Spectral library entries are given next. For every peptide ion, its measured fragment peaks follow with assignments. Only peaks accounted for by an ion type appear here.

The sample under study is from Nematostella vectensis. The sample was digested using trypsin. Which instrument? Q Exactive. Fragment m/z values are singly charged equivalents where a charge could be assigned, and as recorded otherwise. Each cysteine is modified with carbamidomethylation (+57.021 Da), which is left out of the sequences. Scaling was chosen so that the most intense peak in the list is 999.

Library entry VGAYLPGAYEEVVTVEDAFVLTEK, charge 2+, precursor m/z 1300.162
#1 mz:226.119 int:42 "int PGA"
#2 mz:228.134 int:90 "b3"
#3 mz:277.155 int:15 "int YL"
#4 mz:292.129 int:163 "int GAY"
#5 mz:363.202 int:129 "a4"
#6 mz:389.181 int:38 "int PGAY"
#7 mz:391.198 int:107 "b4"
#8 mz:405.213 int:204 "int GAYL"
#9 mz:431.265 int:25 "int AFVL"
#10 mz:476.287 int:138 "a5"
#11 mz:490.287 int:62 "y4"
#12 mz:504.282 int:59 "b5"
#13 mz:518.222 int:66 "int PGAYE"
#14 mz:589.352 int:30 "y5"
#15 mz:601.335 int:13 "b6"
#16 mz:647.265 int:92 "int PGAYEE"
#17 mz:729.395 int:49 "b8"
#18 mz:736.423 int:11 "y6"
#19 mz:807.461 int:67 "y7"
#20 mz:892.465 int:36 "b9"
#21 mz:922.480 int:39 "y8"
#22 mz:1051.525 int:174 "y9"
#23 mz:1150.586 int:95 "y10"
#24 mz:1249.604 int:29 "b12"
#25 mz:1251.644 int:313 "y11"
#26 mz:1350.712 int:257 "y12"
#27 mz:1449.795 int:44 "y13"
#28 mz:1578.822 int:101 "y14"
#29 mz:1707.853 int:102 "y15"
#30 mz:1870.926 int:147 "y16"
#31 mz:2079.041 int:25 "y19-NH3"
#32 mz:2096.046 int:999 "y19"
#33 mz:2209.110 int:69 "y20"
#34 mz:2599.317 int:58 "precursor"
Match confidence: almost certain, 99%

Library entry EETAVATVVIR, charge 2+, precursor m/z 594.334
#1 mz:84.045 int:82 "immonium E-H2O"
#2 mz:86.097 int:482 "immonium L/I"
#3 mz:102.055 int:82 "a1"
#4 mz:143.118 int:42 "int AV-CO"
#5 mz:145.097 int:58 "int TA-CO"
#6 mz:158.092 int:33 "y1-NH3"
#7 mz:171.113 int:37 "int AV"
#8 mz:173.092 int:101 "int TA"
#9 mz:175.119 int:249 "y1"
#10 mz:231.097 int:191 "a2"
#11 mz:241.082 int:119 "b2-H2O"
#12 mz:259.092 int:140 "b2"
#13 mz:271.177 int:38 "y2-NH3"
#14 mz:272.162 int:39 "int TAV"
#15 mz:288.202 int:43 "y2"
#16 mz:342.129 int:324 "b3-H2O"
#17 mz:360.140 int:56 "b3"
#18 mz:387.271 int:88 "y3"
#19 mz:413.166 int:325 "b4-H2O"
#20 mz:431.181 int:50 "b4"
#21 mz:486.342 int:102 "y4"
#22 mz:512.234 int:62 "b5-H2O"
#23 mz:587.388 int:307 "y5"
#24 mz:640.415 int:46 "y6-H2O"
#25 mz:658.424 int:999 "y6"
#26 mz:757.492 int:498 "y7"
#27 mz:828.528 int:223 "y8"
#28 mz:929.577 int:311 "y9"
Match confidence: almost certain, 99%

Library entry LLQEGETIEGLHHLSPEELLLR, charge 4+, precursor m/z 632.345
#1 mz:175.119 int:155 "y1"
#2 mz:187.072 int:130 "int EG"
#3 mz:199.180 int:555 "a2"
#4 mz:227.102 int:69 "int PE"
#5 mz:227.175 int:165 "b2"
#6 mz:242.150 int:83 "int LQ"
#7 mz:258.108 int:98 "int QE"
#8 mz:288.203 int:96 "y2"
#9 mz:355.234 int:65 "b3"
#10 mz:401.287 int:180 "y3"
#11 mz:514.371 int:200 "y4"
#12 mz:643.413 int:286 "y5"
#13 mz:672.375 int:133 "y11^2"
#14 mz:772.460 int:129 "y6"
#15 mz:869.508 int:999 "y7"
#16 mz:956.541 int:470 "y8"
#17 mz:1069.626 int:348 "y9"
#18 mz:1206.682 int:397 "y10"
#19 mz:1513.851 int:551 "y13"
#20 mz:1624.879 int:405 "y14-H2O"
#21 mz:1642.889 int:661 "y14"
#22 mz:1755.972 int:336 "y15"
#23 mz:1857.022 int:441 "y16"
#24 mz:2043.082 int:386 "y18"
#25 mz:2155.111 int:66 "y19-NH3"
#26 mz:2172.125 int:299 "y19"
#27 mz:2282.171 int:834 "y20-H2O"
Match confidence: almost certain, 99%

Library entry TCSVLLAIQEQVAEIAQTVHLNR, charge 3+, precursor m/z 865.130
#1 mz:234.090 int:78 "a2"
#2 mz:240.098 int:84 "int QE-H2O"
#3 mz:242.149 int:68 "int IQ"
#4 mz:258.108 int:281 "int QE"
#5 mz:262.086 int:527 "b2"
#6 mz:289.162 int:122 "y2"
#7 mz:298.213 int:110 "int LLA"
#8 mz:300.191 int:78 "int SVL"
#9 mz:331.107 int:501 "b3-H2O"
#10 mz:349.117 int:295 "b3"
#11 mz:402.246 int:173 "y3"
#12 mz:430.175 int:504 "b4-H2O"
#13 mz:448.186 int:131 "b4"
#14 mz:539.304 int:599 "y4"
#15 mz:543.259 int:224 "b5-H2O"
#16 mz:739.422 int:129 "y6"
#17 mz:867.476 int:131 "y7"
#18 mz:868.458 int:327 "y15^2"
#19 mz:938.518 int:818 "y8"
#20 mz:1017.062 int:353 "y18^2"
#21 mz:1051.599 int:147 "y9"
#22 mz:1180.642 int:518 "y10"
#23 mz:1251.687 int:999 "y11"
#24 mz:1350.742 int:86 "y12"
#25 mz:1478.797 int:85 "y13"
#26 mz:1607.843 int:115 "y14"
#27 mz:1848.989 int:638 "y16"
#28 mz:2146.198 int:700 "y19"
#29 mz:2332.298 int:621 "y21"
Match confidence: almost certain, 99%

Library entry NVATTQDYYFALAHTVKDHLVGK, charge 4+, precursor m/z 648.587
#1 mz:186.124 int:999 "a2"
#2 mz:214.119 int:356 "b2"
#3 mz:285.157 int:153 "b3"
#4 mz:338.182 int:186 "int HTV"
#5 mz:350.218 int:418 "int HLV"
#6 mz:553.346 int:141 "y5"
#7 mz:1133.645 int:223 "y10"
#8 mz:1204.678 int:236 "y11"
#9 mz:1388.798 int:517 "y13"
#10 mz:1535.868 int:559 "y14"
#11 mz:1698.929 int:763 "y15"
#12 mz:1861.991 int:428 "y16"
#13 mz:1977.019 int:729 "y17"
#14 mz:2088.056 int:372 "y18-NH3"
Match confidence: almost certain, 99%

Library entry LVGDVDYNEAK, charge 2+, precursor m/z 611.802
#1 mz:86.097 int:588 "immonium L/I"
#2 mz:129.102 int:71 "y1-H2O"
#3 mz:130.086 int:31 "y1-NH3"
#4 mz:136.076 int:31 "immonium Y"
#5 mz:147.112 int:76 "y1"
#6 mz:157.097 int:14 "int VG"
#7 mz:185.165 int:999 "a2"
#8 mz:201.123 int:14 "y2-NH3"
#9 mz:213.160 int:247 "b2"
#10 mz:218.150 int:38 "y2"
#11 mz:244.093 int:11 "int NE"
#12 mz:270.181 int:16 "b3"
#13 mz:272.123 int:65 "int VGD"
#14 mz:347.191 int:14 "y3"
#15 mz:385.211 int:35 "b4"
#16 mz:444.212 int:11 "y4-NH3"
#17 mz:461.234 int:41 "y4"
#18 mz:624.299 int:97 "y5"
#19 mz:739.323 int:115 "y6"
#20 mz:838.391 int:143 "y7"
#21 mz:953.420 int:28 "y8"
#22 mz:993.408 int:13 "y9-NH3"
#23 mz:1010.440 int:744 "y9"
#24 mz:1109.506 int:34 "y10"
Match confidence: almost certain, 99%